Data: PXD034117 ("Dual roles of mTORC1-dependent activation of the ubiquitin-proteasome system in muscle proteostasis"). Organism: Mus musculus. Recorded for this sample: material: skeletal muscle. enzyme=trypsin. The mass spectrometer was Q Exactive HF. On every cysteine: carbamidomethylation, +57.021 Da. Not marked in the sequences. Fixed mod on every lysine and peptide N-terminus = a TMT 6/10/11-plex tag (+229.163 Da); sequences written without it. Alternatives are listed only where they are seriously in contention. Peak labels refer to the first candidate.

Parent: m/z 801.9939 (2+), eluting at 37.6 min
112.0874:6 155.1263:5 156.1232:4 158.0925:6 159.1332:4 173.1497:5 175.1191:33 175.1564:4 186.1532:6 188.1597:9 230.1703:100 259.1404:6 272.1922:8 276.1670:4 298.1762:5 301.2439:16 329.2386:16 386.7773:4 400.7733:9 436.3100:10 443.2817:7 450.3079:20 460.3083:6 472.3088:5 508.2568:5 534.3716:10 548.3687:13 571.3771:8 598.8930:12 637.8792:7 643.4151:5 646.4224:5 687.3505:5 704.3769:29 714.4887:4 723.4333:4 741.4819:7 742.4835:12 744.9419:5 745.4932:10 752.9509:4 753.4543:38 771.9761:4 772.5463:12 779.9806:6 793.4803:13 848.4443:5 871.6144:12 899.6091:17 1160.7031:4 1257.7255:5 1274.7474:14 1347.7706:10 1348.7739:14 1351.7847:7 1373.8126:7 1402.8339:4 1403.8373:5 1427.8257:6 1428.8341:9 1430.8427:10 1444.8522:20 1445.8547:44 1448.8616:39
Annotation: tag ion at 230.17; y(1) at 175.12; y(6) at 704.38; b(4) at 899.61; b(1) at 329.24; a(1) at 301.24; y(9) at 1274.75; b(6)++ at 548.37; parent-NH3++ at 793.48; a(3) at 772.55; b(7)++ at 598.89; a(4) at 871.61; int(NKV) at 571.38; b(2) at 443.28; y(9)++ at 637.88; y(2)-NH3 at 259.14; y(1)-NH3 at 158.09; Imm-R-NH3 at 112.09; y(6)-NH3 at 687.35; y(4) at 508.26; int(PVT) at 298.18; y(9)-NH3 at 1257.73; y(2) at 276.17; y(8) at 1160.70
Assignment: VNKVPVTMTR (very strong)
Calculated mass: 1601.9693 Da
Error: +2.5 ppm
Matched intensity: 47%
Bonds covered: 7 of 9
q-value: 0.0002
Source protein: Titin (Ttn, A2ASS6)
Taxon: Mus musculus
Precursor neutral mass: 1601.973 Da
Residues whose order the peaks leave open: K3-V4, P5-V6